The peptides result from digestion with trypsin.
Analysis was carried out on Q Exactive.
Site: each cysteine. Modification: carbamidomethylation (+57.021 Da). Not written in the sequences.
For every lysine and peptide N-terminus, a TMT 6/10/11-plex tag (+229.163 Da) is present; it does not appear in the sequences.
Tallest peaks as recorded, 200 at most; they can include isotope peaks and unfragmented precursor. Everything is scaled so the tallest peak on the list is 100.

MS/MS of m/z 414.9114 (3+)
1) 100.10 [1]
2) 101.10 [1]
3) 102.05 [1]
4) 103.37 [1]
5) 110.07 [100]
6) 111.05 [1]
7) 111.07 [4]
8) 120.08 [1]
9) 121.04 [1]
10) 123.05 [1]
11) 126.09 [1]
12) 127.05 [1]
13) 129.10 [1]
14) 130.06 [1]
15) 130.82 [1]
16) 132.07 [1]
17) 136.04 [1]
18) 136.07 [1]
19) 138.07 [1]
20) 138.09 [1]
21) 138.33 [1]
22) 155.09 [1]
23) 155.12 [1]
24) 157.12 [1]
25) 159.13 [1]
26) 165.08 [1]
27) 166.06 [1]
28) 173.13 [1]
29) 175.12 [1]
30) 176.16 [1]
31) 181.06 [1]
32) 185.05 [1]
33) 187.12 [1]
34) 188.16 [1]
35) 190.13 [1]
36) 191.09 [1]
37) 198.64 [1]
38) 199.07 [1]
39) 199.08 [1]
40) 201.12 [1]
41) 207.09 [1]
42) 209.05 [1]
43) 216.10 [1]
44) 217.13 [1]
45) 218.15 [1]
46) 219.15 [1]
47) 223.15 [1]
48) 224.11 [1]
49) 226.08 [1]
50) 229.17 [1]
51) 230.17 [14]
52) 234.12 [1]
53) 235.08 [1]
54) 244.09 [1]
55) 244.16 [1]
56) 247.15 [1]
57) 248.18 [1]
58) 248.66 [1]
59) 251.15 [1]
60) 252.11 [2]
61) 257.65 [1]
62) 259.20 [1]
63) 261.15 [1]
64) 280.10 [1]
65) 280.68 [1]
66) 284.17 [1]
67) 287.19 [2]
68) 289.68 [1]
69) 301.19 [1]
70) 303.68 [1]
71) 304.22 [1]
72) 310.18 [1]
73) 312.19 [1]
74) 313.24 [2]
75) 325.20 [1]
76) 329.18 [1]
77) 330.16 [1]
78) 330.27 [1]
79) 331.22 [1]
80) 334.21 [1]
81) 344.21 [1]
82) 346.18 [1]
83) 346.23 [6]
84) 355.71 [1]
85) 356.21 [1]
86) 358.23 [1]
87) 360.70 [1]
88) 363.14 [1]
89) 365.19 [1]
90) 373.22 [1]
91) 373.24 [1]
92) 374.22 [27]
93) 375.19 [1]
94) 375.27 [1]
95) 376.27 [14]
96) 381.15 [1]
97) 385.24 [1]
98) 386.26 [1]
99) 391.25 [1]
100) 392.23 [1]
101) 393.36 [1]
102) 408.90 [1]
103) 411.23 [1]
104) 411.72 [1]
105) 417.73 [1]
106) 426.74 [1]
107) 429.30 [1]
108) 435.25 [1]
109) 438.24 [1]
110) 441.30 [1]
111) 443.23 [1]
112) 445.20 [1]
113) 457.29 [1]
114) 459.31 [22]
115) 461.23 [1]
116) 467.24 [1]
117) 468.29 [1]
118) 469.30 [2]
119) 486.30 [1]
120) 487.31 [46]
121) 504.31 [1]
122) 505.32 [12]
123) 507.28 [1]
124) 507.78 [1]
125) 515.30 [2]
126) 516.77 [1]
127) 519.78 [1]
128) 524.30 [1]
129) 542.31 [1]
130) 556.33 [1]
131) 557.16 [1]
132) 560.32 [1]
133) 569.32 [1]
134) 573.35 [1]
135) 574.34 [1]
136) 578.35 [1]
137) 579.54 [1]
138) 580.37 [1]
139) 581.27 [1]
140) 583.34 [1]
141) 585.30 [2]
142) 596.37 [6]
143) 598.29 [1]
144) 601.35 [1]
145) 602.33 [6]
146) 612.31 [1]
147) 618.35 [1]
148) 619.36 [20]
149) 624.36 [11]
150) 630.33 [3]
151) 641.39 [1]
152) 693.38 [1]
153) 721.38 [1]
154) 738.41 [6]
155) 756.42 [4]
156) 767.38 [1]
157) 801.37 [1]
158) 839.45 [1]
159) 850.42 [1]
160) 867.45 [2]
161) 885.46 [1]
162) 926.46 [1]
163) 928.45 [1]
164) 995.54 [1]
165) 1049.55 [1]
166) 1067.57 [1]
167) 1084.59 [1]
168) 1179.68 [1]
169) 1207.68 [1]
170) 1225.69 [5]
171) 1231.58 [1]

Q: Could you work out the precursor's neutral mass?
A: First m/z − 1.00728, then × 3: 1241.712 Da.

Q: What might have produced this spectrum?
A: GSLHNEK (very high)

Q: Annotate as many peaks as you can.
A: 110.07 -> imm. H, 487.31 -> b3, 374.22 -> b2, 459.31 -> a3, 619.36 -> y3, 230.17 -> tag ion, 376.27 -> y1, 505.32 -> y2, 624.36 -> b4, 602.33 -> y3-NH3, 596.37 -> a4, 738.41 -> b5, 346.23 -> a2, 756.42 -> y4, 111.07 -> imm. H isotope, 469.30 -> b3-H2O, 252.11 -> int. HN, 287.19 -> b1, 867.45 -> b6, 356.21 -> b2-H2O, 216.10 -> int. NE-CO, 601.35 -> y3-H2O, 721.38 -> b5-NH3, 102.05 -> imm. E, 244.16 -> y2-H2O++, 408.90 -> precursor-H2O+++, 226.08 -> int. NE-H2O, 839.45 -> a6, 259.20 -> a1, 251.15 -> int. LH, 381.15 -> int. HNE, 244.09 -> int. NE, 850.42 -> b6-NH3, 363.14 -> int. HNE-H2O, 360.70 -> b5-H2O++, 201.12 -> int. SL, 435.25 -> y5++, 426.74 -> y5-NH3++, 223.15 -> int. LH-CO, 224.11 -> int. HN-CO, 173.13 -> int. SL-CO, 365.19 -> int. LHN, 310.18 -> y3++, 303.68 -> b4-H2O++

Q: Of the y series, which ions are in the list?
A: y1, y2, y3, y4 and y5.

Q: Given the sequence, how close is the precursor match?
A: Calc. m/z 414.9117, error -0.8 ppm.

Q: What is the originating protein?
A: Uncharacterized protein (NEMVEDRAFT_v1g246748, A7SQE6), residues 1010 to 1016.

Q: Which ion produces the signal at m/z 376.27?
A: The peak at m/z 376.27 comes from y1, that is, the last residue (K), charge 1+.